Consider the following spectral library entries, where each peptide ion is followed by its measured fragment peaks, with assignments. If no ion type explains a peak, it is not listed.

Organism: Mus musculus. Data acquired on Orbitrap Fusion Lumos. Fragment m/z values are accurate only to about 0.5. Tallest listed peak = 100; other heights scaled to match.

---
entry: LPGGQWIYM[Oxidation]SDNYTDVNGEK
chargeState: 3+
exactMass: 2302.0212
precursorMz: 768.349
ions:
  129.07: 35  # y1-H2O
  136.10: 100  # imm Y
  147.07: 16  # y1
  159.11: 38  # imm W
  183.14: 12  # a2
  258.13: 25  # y2-H2O
  276.14: 11  # y2
  333.16: 16  # y3
  430.18: 14  # y4-NH3
  447.20: 27  # y4
  453.21: 12  # b5
  546.19: 21  # y5
  611.27: 17  # a6
  622.28: 14  # b6-NH3
  639.31: 39  # b6
  640.30: 17  # b6 iso1
  661.26: 26  # y6
  662.34: 12  # y6 iso1
  752.34: 32  # b7
  753.28: 16  # b7 iso1
  762.34: 37  # y7
  763.27: 14  # y7 iso1
  915.42: 16  # b8
  925.43: 14  # y8
  1241.52: 14  # y11
ID confidence: confident